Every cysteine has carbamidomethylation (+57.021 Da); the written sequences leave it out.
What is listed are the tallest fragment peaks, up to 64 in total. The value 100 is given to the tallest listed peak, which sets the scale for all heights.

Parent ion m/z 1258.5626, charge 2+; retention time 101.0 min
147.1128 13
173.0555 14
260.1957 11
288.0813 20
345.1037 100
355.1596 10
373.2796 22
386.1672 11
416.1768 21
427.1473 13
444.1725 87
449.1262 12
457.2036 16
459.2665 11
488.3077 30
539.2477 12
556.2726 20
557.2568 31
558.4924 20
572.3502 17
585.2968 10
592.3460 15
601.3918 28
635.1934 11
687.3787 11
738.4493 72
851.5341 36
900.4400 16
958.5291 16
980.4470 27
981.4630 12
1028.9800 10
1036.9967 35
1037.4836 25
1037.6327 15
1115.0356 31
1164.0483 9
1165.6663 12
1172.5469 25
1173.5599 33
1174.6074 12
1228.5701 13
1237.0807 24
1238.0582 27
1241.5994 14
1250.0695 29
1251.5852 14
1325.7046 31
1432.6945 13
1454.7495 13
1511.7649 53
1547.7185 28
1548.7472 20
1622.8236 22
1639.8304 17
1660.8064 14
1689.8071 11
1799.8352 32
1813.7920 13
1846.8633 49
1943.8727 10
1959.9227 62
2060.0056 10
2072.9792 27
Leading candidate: [Carbamyl]-EDGVLCCQGECQWLHLDLIK (good, 90%)
PTMs: carbamylation on the N-terminus
Error: -7.5 ppm
Backbone bonds with an ion: 18 of 19
Protein match: Spermidine synthase (SRM, P19623)
Stretches of unproven order: Q12-W13
Fragment matches:
- 147.11: y1+
- 173.06: b1+
- 260.20: y2+
- 288.08: b2+
- 345.10: b3+
- 373.28: y3+
- 416.18: a4+
- 444.17: b4+
- 449.13: internal CCQ
- 488.31: y4+
- 539.25: b5-H2O+
- 557.26: b5+
- 601.39: y5+
- 738.45: y6+
- 851.53: y7+
- 900.44: y14++
- 980.45: y15++
- 1037.00: y16++
- 1115.04: y18++
- 1165.67: y9+
- 1172.55: y19++
- 1250.07: p-NH3++
- 1325.70: y10+
- 1454.75: y11+
- 1511.76: y12+
- 1639.83: y13+
- 2072.98: y16+

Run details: Organism of origin: Homo sapiens. Conditions of this sample: strain: NB4; material: cells; medium: RPMI-1640; method: label-free nanoLC-MS/MS, Q Exactive, Top10 HCD. Enzymatic digestion was performed using trypsin. Ions fragmented via HCD.